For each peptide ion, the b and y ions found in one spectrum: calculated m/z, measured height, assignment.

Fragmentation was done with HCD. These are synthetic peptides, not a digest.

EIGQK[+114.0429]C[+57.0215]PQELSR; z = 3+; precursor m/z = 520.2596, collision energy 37
	Mz 175.1190 Int 160 (y1)
	Mz 243.1339 Int 40 (b2)
	Mz 262.1510 Int 120 (y2)
	Mz 365.1981 Int 140 (y6++)
	Mz 375.2350 Int 240 (y3)
	Mz 504.2776 Int 400 (y4)
	Mz 566.2824 Int 30 (y8++)
	Mz 632.3362 Int 210 (y5)
	Mz 670.3519 Int 20 (b5)
	Mz 729.3890 Int 999 (y6)
	Mz 889.4196 Int 260 (y7)
	Mz 1131.5575 Int 60 (y8)

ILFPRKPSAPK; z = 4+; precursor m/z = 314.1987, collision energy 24
	Mz 147.1128 Int 10 (y1)
	Mz 244.1656 Int 70 (y2)
	Mz 250.1474 Int 20 (y5++)
	Mz 294.1836 Int 40 (y8+++)
	Mz 314.1949 Int 20 (y6++)
	Mz 343.2064 Int 150 (y9+++)
	Mz 380.9011 Int 150 (y10+++)
	Mz 440.7718 Int 999 (y8++)
	Mz 499.2875 Int 10 (y5)
	Mz 514.3060 Int 160 (y9++)

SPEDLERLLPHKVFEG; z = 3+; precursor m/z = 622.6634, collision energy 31
	Mz 185.0921 Int 447 (b2)
	Mz 205.0819 Int 66 (y2)
	Mz 314.1347 Int 131 (b3)
	Mz 352.1503 Int 131 (y3)
	Mz 358.6899 Int 66 (y6++)
	Mz 407.2163 Int 618 (y7++)
	Mz 414.1983 Int 408 (b7++)
	Mz 429.1616 Int 92 (b4)
	Mz 470.7404 Int 434 (b8++)
	Mz 527.2824 Int 158 (b9++)
	Mz 579.3137 Int 237 (y5)
	Mz 598.3510 Int 53 (y10++)
	Mz 644.3383 Int 105 (b11++)
	Mz 662.8723 Int 118 (y11++)
	Mz 708.3857 Int 184 (b12++)
	Mz 716.3726 Int 145 (y6)
	Mz 719.4142 Int 224 (y12++)
	Mz 757.9199 Int 184 (b13++)
	Mz 776.9277 Int 434 (y13++)
	Mz 813.4254 Int 999 (y7)
	Mz 827.3893 Int 118 (b7)
	Mz 831.4541 Int 105 (b14++)
	Mz 841.4490 Int 921 (y14++)
	Mz 889.9754 Int 158 (y15++)
	Mz 940.4734 Int 302 (b8)
	Mz 1053.5575 Int 329 (b9)

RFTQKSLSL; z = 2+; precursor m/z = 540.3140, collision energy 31
	Mz 132.1019 Int 220 (y1)
	Mz 219.1339 Int 999 (y2)
	Mz 304.1768 Int 90 (b2)
	Mz 331.1927 Int 50 (b5++)
	Mz 332.2180 Int 60 (y3)
	Mz 374.7086 Int 659 (b6++)
	Mz 405.2245 Int 160 (b3)
	Mz 431.2507 Int 629 (b7++)
	Mz 474.7667 Int 400 (b8++)
	Mz 533.2831 Int 689 (b4)
	Mz 547.3450 Int 60 (y5)
	Mz 661.3780 Int 939 (b5)
	Mz 748.4100 Int 569 (b6)
	Mz 861.4941 Int 430 (b7)

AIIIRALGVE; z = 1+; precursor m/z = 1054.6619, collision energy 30
	Mz 185.1284 Int 200 (b2)
	Mz 298.2125 Int 759 (b3)
	Mz 411.2966 Int 200 (b4)
	Mz 488.2715 Int 60 (y5)
	Mz 567.3977 Int 849 (b5)
	Mz 638.4348 Int 240 (b6)
	Mz 644.3726 Int 170 (y6)
	Mz 751.5189 Int 230 (b7)
	Mz 757.4567 Int 80 (y7)
	Mz 808.5403 Int 250 (b8)
	Mz 870.5407 Int 40 (y8)
	Mz 907.6088 Int 999 (b9)

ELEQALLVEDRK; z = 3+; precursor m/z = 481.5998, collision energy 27
	Mz 147.1128 Int 20 (y1)
	Mz 152.1106 Int 40 (y2++)
	Mz 209.6241 Int 20 (y3++)
	Mz 243.1339 Int 100 (b2)
	Mz 274.1454 Int 30 (y4++)
	Mz 303.2139 Int 170 (y2)
	Mz 323.6796 Int 200 (y5++)
	Mz 380.2216 Int 420 (y6++)
	Mz 418.2408 Int 110 (y3)
	Mz 436.7636 Int 320 (y7++)
	Mz 472.2822 Int 909 (y8++)
	Mz 500.2351 Int 20 (b4)
	Mz 536.3115 Int 709 (y9++)
	Mz 547.2834 Int 460 (y4)
	Mz 571.2722 Int 60 (b5)
	Mz 600.8328 Int 999 (y10++)
	Mz 646.3519 Int 509 (y5)
	Mz 657.3748 Int 90 (y11++)
	Mz 684.3563 Int 30 (b6)
	Mz 759.4359 Int 340 (y6)
	Mz 797.4404 Int 20 (b7)
	Mz 872.5200 Int 100 (y7)
	Mz 943.5571 Int 80 (y8)

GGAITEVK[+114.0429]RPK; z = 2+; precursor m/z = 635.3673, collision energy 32
	Mz 115.0502 Int 10 (b2)
	Mz 186.0873 Int 210 (b3)
	Mz 244.1656 Int 100 (y2)
	Mz 299.1714 Int 80 (b4)
	Mz 371.2401 Int 20 (y5++)
	Mz 400.2191 Int 50 (b5)
	Mz 400.2667 Int 120 (y3)
	Mz 435.7614 Int 30 (y6++)
	Mz 486.2853 Int 270 (y7++)
	Mz 529.2617 Int 30 (b6)
	Mz 542.8273 Int 150 (y8++)
	Mz 578.3458 Int 140 (y9++)
	Mz 606.8566 Int 70 (y10++)
	Mz 628.3301 Int 20 (b7)
	Mz 642.4045 Int 250 (y4)
	Mz 741.4730 Int 290 (y5)
	Mz 870.5156 Int 390 (y6)
	Mz 971.5632 Int 999 (y7)
	Mz 1026.5691 Int 80 (b9)
	Mz 1084.6473 Int 80 (y8)